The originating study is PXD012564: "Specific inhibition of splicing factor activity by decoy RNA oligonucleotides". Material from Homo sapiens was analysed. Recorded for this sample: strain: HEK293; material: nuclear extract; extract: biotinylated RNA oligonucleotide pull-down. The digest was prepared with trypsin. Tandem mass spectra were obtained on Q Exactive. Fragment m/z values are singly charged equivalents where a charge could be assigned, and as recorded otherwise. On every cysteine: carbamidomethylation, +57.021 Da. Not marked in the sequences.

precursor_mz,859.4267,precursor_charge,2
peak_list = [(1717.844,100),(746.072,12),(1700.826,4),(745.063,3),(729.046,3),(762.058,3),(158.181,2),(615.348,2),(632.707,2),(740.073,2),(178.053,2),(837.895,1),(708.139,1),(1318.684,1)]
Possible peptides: {"TTLSTKWGETTFM(+15.99)AK": 0.60, "none of these": 0.40}
Neutral mass: 1716.839 Da
Fragment ions: {"1717.844": "precursor"}